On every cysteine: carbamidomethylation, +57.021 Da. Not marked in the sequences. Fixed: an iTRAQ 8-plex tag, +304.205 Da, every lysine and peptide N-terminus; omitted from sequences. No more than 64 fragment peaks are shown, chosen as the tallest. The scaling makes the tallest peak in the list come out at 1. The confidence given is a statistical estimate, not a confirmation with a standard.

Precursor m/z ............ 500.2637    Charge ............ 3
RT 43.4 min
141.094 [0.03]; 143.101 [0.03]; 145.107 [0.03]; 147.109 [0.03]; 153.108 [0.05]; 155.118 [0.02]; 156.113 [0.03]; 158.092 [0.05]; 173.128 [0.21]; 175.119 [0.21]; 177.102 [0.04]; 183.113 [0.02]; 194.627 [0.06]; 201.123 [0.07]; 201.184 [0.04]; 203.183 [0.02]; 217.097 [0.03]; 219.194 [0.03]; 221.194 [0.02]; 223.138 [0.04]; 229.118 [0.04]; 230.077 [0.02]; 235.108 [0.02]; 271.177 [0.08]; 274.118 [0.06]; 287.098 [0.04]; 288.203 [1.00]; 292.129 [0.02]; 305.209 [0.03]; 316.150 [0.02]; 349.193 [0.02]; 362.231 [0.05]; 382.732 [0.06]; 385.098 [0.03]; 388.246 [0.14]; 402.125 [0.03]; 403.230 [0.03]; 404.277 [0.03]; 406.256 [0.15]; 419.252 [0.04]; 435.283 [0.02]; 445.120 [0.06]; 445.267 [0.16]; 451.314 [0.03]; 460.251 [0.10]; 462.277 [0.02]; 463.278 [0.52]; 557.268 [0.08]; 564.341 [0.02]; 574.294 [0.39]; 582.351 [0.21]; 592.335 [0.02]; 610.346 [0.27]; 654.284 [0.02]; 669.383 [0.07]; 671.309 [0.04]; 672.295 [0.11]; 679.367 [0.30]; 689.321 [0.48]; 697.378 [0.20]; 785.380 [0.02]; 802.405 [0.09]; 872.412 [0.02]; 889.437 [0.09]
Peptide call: TGFSLDNGDLR
P(correct): 0.99
Modifications: only the fixed ones | Chemical formula: C57[13C]7H103N18[15N]O22 | Calculated mass: 1497.7730 Da | Error: -2.5 ppm | Intensity explained: 84% | Bonds covered: 10 of 10 | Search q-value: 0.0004 | From protein: NSFL1 cofactor p47 (Nsfl1c, O35987) | Location: 189-199 | Observed mass: 1497.769 Da
Annotated peaks: 158.092 = y1-NH3 | 173.128 = int SL-CO | 175.119 = y1 | 183.113 = int SL-H2O | 201.123 = int SL | 217.097 = int FS-H2O | 229.118 = int LD | 230.077 = int DN | 235.108 = int FS | 271.177 = y2-NH3 | 274.118 = int GFS-H2O | 287.098 = int DNG | 288.203 = y2 | 292.129 = int GFS | 305.209 = intact tag | 316.150 = int SLD | 402.125 = int DNGD | 403.230 = y3 | 406.256 = b1 | 435.283 = a2 | 445.267 = b2-H2O | 460.251 = y4 | 463.278 = b2 | 557.268 = y5-NH3 | 574.294 = y5 | 582.351 = a3 | 592.335 = b3-H2O | 610.346 = b3 | 669.383 = a4 | 671.309 = y6-H2O | 672.295 = y6-NH3 | 679.367 = b4-H2O | 689.321 = y6 | 697.378 = b4 | 785.380 = y7-NH3 | 802.405 = y7 | 872.412 = y8-NH3 | 889.437 = y8

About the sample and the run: Sample: Rattus rattus. The sample: material: INS-1E insulinoma cells; strain: INS-1E. Proteins were cut into peptides with trypsin. Measured on LTQ Orbitrap Velos (HCD).